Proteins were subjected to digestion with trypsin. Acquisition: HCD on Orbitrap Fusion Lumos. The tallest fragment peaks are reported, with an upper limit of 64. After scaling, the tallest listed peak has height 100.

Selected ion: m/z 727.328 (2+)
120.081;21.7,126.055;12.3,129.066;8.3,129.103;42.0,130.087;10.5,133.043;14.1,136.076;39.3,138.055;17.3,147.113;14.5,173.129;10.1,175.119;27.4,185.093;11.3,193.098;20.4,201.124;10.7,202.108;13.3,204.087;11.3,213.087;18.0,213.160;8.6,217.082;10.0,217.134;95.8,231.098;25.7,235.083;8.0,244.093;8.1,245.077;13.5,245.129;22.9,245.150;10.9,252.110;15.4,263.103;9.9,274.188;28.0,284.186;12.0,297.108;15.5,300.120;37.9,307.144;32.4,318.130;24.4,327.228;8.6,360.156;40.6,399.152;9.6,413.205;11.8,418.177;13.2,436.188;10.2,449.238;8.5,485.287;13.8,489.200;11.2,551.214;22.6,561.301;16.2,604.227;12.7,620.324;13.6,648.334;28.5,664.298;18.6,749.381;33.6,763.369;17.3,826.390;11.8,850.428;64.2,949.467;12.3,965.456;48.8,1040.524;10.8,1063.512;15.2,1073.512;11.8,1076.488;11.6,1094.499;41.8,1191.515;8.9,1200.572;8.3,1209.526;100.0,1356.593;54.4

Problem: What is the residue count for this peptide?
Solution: A total of 13 residues.

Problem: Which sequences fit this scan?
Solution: PFDEDTTSGTEVR (high, 99%)

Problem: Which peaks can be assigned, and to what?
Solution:
- 1209.53: y11+
- 217.13: a2+
- 850.43: y8+
- 1356.59: y12+
- 965.46: y9+
- 1094.50: y10+
- 360.16: b3+
- 300.12: DTT-H2O internal
- 749.38: y7+
- 648.33: y6+
- 274.19: y2+
- 175.12: y1+
- 231.10: TE internal
- 318.13: DTT internal
- 245.13: b2+
- 120.08: Imm-F
- 213.09: TE-H2O internal
- 561.30: y5+
- 245.08: DE internal
- 604.23: b5+
- 1076.49: y10-H2O+
- 489.20: b4+
- 217.08: DT internal
- 263.10: FD internal
- 1191.52: y11-H2O+

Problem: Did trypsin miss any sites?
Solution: Zero.